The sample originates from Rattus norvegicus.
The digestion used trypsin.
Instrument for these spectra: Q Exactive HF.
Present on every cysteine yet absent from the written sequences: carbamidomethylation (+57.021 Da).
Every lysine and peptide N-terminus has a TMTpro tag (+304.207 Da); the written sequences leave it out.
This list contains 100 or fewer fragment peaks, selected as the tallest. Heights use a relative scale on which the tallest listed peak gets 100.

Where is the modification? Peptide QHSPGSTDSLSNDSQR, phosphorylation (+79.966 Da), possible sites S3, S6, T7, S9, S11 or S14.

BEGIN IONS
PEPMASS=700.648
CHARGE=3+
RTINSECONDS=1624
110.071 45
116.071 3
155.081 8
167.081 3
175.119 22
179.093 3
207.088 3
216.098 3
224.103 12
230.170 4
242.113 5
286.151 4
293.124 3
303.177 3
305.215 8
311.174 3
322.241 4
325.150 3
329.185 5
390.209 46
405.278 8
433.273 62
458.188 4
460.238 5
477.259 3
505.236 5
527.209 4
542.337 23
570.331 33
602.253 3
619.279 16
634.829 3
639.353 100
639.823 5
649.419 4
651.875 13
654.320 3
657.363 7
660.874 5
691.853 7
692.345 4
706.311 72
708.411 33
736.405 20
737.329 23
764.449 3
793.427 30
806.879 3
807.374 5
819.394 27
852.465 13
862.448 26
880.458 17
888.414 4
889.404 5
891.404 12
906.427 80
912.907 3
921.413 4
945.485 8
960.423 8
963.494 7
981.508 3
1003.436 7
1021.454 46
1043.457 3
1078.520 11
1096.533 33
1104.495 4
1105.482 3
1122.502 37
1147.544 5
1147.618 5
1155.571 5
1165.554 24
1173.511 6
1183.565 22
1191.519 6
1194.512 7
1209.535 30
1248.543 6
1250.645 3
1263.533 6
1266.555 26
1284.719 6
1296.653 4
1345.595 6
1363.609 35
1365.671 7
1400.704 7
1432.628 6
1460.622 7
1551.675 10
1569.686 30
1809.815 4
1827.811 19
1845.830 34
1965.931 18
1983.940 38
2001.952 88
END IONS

Agreement with y11 at 1209.535, y12 at 1266.555 and y13 at 1363.609 is found for S3 but not for S6. The assignment to S3 agrees with y10 at 1122.502, y11 at 1209.535 and y13 at 1363.609, while the assignment to T7 does not. The observation of y8 at 906.427, y9 at 1021.454 and y10 at 1122.502 is consistent with S3 and inconsistent with S9. Site = S3; peptide = QHS[Phospho]PGSTDSLSNDSQR.

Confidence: 0.99
Peak annotations:
639.35 b3-H3PO4
906.43 y8
706.31 y6
433.27 b1
1021.45 y9
390.21 y3
110.07 imm H
1122.50 y10
1363.61 y13
1096.53 b8-H3PO4
570.33 b2
793.43 b5-H3PO4
1209.54 y11
1569.69 y15-H3PO4
819.39 y7
1266.56 y12
542.34 a2
737.33 b3
175.12 y1
1183.57 b9-H3PO4
736.41 b4-H3PO4
880.46 b6-H3PO4
619.28 y5
891.40 b5
224.10 internal PGS-H2O
960.42 b6-H2O
405.28 a1
155.08 internal PG
305.22 cleaved tag
1003.44 y9-H2O
1194.51 b8
1345.60 y13-H2O
1248.54 y12-H2O
1432.63 y14-H3PO4
1263.53 b9-H2O
1191.52 y11-H2O
505.24 y4
242.11 internal PGS
889.40 y8-NH3
807.37 b13-H3PO4++ iso1
458.19 internal PGSTD
1296.65 b10-H3PO4
1104.50 y10-H2O
692.35 b11-H3PO4++
286.15 y2-NH3
888.41 y8-H2O
602.25 y5-NH3
303.18 y2
981.51 b7-H3PO4
216.10 internal SQ
1105.48 y10-NH3
806.88 b13-H3PO4++